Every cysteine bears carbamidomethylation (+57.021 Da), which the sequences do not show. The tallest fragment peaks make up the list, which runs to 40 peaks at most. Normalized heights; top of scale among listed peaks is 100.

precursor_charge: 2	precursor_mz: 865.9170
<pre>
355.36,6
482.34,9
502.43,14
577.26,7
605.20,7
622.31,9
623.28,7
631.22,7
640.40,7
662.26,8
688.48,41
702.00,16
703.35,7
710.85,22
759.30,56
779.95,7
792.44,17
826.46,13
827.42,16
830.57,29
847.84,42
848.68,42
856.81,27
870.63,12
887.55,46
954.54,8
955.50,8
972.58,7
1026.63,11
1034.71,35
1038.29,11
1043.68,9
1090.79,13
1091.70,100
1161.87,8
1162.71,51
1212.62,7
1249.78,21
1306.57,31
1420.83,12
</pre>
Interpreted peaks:
355.36	y3 +TVK(+8)
502.43	y4 +F
688.48	y6 +GE
887.55	y8 +QA
1034.71	y9 +F
1091.70	y10 +G
1162.71	y11 +A
1249.78	y12 +S
1306.57	y13 +G
1420.83	y14 +N
710.85	y14++
792.44	y15++ +Y
482.34	b4
640.40	b6 +SA
972.58	b9 +GFQ
1043.68	b10 +A
870.63	y8-NH3
702.00	y14-H2O++
622.31	b6-H2O
826.46	b8-H2O
827.42	b8-NH3
954.54	b9-H2O
955.50	b9-NH3
1026.63	b10-NH3
1212.62	b12-NH3
856.81	precursor-H2O++
Best candidate: FYNGSAGFQAGEFTVK(+8), confident
Modified residues: a heavy SILAC label on K16
Molecular formula: C74[13C]6H111N17[15N]2O24
Theoretical neutral mass: 1729.8191 Da
Bond coverage: 12 of 15
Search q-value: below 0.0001
Species: Staphylococcus aureus
Neutral mass: 1729.819 Da

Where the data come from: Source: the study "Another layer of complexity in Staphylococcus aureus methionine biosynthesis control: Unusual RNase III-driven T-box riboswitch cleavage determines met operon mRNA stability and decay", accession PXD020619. The sample under study is from Staphylococcus aureus subsp. aureus str. Newman. Proteins were cut into peptides with trypsin. Expect fragment mass errors of up to 0.5 m/z.